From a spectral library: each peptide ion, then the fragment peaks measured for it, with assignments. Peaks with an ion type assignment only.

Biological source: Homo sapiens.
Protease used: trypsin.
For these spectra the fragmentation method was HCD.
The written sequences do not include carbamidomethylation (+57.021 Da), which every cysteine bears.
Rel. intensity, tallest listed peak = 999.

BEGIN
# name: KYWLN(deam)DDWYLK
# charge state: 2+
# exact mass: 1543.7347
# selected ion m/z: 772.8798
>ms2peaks
129.10	999 "y(1)-H2O"
130.09	150 "y(1)-NH3"
136.08	362 "immonium Y"
147.11	189 "y(1)"
159.09	225 "immonium W"
260.20	204 "y(2)"
274.16	117 "b(2)-H2O"
275.14	76 "b(2)-NH3"
292.17	129 "b(2)"
302.12	79 "internal DW"
322.16	201 "internal YW-CO"
350.15	234 "internal YW"
417.14	78 "internal DDW"
423.26	159 "y(3)"
463.24	77 "internal YWL"
465.18	88 "internal DWY"
478.25	59 "b(3)"
532.17	61 "internal N(deam)DDW"
591.33	79 "b(4)"
609.34	244 "y(4)"
724.37	124 "y(5)"
839.40	73 "y(6)"
936.42	66 "b(7)"
954.43	179 "y(7)"
1067.51	154 "y(8)"
1122.49	59 "b(8)"
1253.59	130 "y(9)"
1416.65	62 "y(10)"
END
Probability correct: 0.99